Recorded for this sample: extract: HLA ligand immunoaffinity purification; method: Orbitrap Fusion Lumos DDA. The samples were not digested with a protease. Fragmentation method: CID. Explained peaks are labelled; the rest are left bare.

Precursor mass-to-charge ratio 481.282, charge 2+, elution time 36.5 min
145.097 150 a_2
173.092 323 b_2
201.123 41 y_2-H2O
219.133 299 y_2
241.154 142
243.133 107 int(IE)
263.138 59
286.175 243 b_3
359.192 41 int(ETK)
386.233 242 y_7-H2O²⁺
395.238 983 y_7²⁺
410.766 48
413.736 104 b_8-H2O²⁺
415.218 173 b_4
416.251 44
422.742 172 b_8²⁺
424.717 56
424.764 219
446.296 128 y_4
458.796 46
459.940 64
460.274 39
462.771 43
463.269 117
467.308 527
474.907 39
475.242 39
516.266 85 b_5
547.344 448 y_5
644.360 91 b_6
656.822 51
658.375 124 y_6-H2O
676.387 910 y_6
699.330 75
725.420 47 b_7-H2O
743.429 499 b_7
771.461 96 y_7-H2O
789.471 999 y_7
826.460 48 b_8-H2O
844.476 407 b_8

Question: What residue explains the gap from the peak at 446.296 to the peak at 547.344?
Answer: The interval measures 101.048 and matches threonine (T), residue mass 101.048.

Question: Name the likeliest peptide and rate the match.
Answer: TAIETKVTV - confident, 99%

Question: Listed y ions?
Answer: y2, y4, y5, y6 and y7.

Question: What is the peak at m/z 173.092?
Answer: For m/z 173.092, the assignment is b_2: the first 2 residues (TA), charge 1+.

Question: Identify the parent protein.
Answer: Beta/gamma crystallin domain-containing protein 1 (CRYBG1, Q9Y4K1), residues 747 to 755.